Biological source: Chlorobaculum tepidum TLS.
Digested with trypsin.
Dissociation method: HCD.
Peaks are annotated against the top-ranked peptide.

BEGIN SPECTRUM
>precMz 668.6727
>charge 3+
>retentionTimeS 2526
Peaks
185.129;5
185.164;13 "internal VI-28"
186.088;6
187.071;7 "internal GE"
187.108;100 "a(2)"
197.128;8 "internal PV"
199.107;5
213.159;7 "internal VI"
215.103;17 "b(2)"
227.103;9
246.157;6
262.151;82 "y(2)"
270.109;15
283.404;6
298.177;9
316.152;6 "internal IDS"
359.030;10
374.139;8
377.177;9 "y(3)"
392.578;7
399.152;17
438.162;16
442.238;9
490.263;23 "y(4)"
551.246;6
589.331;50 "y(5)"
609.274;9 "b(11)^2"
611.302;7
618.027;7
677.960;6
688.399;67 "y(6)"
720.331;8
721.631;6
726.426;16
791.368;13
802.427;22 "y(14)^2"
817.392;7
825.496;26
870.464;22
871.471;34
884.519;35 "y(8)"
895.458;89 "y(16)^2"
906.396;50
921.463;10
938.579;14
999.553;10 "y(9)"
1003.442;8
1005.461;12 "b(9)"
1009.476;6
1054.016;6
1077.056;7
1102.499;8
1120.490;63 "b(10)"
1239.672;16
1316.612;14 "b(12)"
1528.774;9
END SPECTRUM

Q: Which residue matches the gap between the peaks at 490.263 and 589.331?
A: The residue matching the gap of 99.068 is valine (V), residue mass 99.068.

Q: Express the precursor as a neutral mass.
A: The value is 2002.996 Da, the product of (m/z − 1.00728) and 3.

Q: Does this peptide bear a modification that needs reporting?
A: No, there is none to report.

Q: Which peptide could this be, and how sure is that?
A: DVGEGYRLDDPVVVIDSR
Assignment confidence: near certain, 99%
Also possible: -